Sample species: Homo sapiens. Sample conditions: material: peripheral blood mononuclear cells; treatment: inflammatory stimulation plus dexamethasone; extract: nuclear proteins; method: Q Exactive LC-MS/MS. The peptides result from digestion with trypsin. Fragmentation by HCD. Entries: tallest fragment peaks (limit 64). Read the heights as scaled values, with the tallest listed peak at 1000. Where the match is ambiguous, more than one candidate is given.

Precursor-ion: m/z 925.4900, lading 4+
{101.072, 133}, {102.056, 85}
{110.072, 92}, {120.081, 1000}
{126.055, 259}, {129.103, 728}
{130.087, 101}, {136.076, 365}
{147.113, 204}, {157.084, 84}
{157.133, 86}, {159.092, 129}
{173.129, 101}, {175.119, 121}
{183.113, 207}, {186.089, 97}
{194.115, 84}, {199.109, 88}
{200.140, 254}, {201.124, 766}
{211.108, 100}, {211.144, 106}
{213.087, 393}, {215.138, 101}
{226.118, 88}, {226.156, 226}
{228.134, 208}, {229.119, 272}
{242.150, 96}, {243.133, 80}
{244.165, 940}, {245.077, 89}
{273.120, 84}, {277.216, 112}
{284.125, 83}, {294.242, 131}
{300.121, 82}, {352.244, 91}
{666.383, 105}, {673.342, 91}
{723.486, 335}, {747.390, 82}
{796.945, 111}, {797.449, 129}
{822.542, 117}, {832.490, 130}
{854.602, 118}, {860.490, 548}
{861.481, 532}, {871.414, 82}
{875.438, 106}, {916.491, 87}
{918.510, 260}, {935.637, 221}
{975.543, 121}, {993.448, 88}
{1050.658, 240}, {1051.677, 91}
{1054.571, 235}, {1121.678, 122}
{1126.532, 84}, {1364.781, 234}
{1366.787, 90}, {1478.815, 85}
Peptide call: EVPPPPKETLPDSGFSANIEDINEADLVRPLLPK as its M+1 isotope
Certainty: 0.55
Next best: EVPPPPKETLPDSGFSAN(deam)IEDINEADLVRPLLPK [0.25]; EVPPPPKETLPDSGFSANIEDIN(deam)EADLVRPLLPK [0.10]
Protein match: Protein SON (SON, P18583)
Residues: 1707-1740
Protein's organism: Homo sapiens
Peak assignments (best match):
- y1, 147.113
- y2, 244.165
- y6, 723.486
- y7, 822.542
- y8, 935.637
- y9, 1050.658
- y12, 1364.781
- y14 2+, 796.945
- y15 2+, 861.481
- b2, 229.119
- b17 2+, 875.438
- y1-H2O, 129.103
- y1-NH3, 130.087
- y2-H2O, 226.156
- b2-H2O, 211.108
- a1, 102.056
- a2, 201.124
- int AN, 186.089
- int NI-CO, 200.140
- int LP, 211.144
- int PD, 213.087
- int TL, 215.138
- int NI, 228.134
- int IE, 243.133
- int ED, 245.077
- int SAN, 273.120
- int PDS, 300.121
- int PPKETL, 666.383
- imm F, 120.081
- y14 2+ M+1, 797.449